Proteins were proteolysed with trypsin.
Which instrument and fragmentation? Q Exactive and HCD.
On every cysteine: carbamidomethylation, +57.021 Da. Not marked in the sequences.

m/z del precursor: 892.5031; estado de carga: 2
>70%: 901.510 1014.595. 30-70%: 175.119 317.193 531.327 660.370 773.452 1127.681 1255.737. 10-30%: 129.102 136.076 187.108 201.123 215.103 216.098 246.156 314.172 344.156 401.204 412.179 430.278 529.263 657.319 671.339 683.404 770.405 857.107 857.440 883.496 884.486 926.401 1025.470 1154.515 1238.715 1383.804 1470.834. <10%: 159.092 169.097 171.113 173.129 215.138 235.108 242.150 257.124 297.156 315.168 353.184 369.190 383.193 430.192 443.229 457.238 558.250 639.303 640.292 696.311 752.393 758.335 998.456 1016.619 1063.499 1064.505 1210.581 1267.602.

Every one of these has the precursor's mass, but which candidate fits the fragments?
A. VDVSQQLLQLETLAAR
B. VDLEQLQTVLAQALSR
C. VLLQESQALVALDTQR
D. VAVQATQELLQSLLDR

A fits best. Count of matched b and y ions: 20 for A, 3 for B, 1 for C and 2 for D.

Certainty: near certain, 99%
Annotated peaks:
ion	m/z
y1	175.119
a2	187.108
b2	215.103
int(TL)	215.138
int(SQ)	216.098
int(QL)	242.150
y2	246.156
int(QQ)	257.124
int(VSQ-H2O)	297.156
b3	314.172
int(VSQ)	315.168
y3	317.193
int(SQQ)	344.156
b4-H2O	383.193
b4	401.204
int(DVSQ)	430.192
y4	430.278
int(VSQQ)	443.229
int(SQQL)	457.238
b5	529.263
y5	531.327
b6-NH3	640.292
b6	657.319
y6	660.370
y12-H2O^2	683.404
b7-H2O	752.393
b7	770.405
y7	773.452
b8	883.496
y8-NH3	884.486
y8	901.510
y9	1014.595
y10	1127.681
y11-NH3	1238.715
y11	1255.737
y12	1383.804
y13	1470.834